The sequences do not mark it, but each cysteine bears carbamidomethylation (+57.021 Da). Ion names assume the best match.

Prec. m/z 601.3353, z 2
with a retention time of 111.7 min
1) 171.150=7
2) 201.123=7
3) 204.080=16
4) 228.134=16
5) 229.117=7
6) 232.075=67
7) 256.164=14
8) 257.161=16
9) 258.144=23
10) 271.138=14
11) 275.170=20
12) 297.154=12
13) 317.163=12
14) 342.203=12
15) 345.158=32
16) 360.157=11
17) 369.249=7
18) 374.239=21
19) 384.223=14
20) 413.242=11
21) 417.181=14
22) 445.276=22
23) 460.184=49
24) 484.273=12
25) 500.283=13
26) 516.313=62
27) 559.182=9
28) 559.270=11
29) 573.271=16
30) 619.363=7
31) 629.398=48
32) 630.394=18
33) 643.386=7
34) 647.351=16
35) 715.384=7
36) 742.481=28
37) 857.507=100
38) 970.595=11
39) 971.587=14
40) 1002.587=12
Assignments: {"857.507": "y8", "232.075": "b2", "516.313": "y5", "460.184": "b4", "629.398": "y6", "345.158": "b3", "742.481": "y7", "258.144": "y2-NH3", "445.276": "y4", "374.239": "y3", "275.170": "y2", "204.080": "a2", "257.161": "y2-H2O", "228.134": "internal-VQ", "573.271": "b5", "256.164": "internal-IAA", "342.203": "internal-IDL", "317.163": "a3", "970.595": "y9", "360.157": "internal-MID", "413.242": "internal-DLIA", "201.123": "internal-ID-CO", "369.249": "internal-LIAA", "229.117": "internal-ID"}
First choice: [+43.0058]-GMIDLIAAVQK (99%)
Bond coverage: 8 of 10 | Protein match: Receptor-type tyrosine-protein phosphatase epsilon (PTPRE, P23469) | Location: 606-616 | Order not shown by the fragments: G1-M2, Q10-K11

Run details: This one is from Homo sapiens. Experimental condition: strain: NB4; material: cells; medium: RPMI-1640; method: label-free nanoLC-MS/MS, Q Exactive, Top10 HCD. The protease here was trypsin. Acquired with HCD fragmentation.